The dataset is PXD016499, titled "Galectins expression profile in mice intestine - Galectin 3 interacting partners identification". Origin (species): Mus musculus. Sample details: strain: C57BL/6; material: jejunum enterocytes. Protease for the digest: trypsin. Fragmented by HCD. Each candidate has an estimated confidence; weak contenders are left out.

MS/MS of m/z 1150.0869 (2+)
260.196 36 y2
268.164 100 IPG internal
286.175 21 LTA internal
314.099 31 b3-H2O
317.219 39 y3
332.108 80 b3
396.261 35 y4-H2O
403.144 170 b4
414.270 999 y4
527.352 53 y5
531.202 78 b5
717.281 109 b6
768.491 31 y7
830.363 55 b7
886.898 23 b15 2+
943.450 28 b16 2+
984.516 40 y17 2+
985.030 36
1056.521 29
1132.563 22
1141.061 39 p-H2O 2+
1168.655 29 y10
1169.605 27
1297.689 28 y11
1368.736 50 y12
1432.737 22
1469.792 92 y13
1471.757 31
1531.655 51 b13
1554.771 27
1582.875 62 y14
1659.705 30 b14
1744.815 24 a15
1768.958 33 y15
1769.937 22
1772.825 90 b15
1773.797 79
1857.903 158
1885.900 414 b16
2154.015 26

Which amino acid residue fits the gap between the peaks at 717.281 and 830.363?
Subtraction gives 113.082, which matches the residue mass of leucine or isoleucine (L/I) (113.084).

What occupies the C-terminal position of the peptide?
Lysine (K).

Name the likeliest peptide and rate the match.
(ac)-SSDAQWLTAEERDQLIPGLK [almost certain, 99%]

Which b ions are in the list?
b3, b4, b5, b6, b7, b13, b14, b15 and b16.

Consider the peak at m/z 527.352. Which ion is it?
Peak at m/z 527.352, assigned y5: the last 5 residues (IPGLK), charge 1+.

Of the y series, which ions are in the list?
y2, y3, y4, y5, y7, y10, y11, y12, y13, y14, y15 and y17.

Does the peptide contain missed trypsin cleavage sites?
Cleavage was missed after R12, for a total of 1.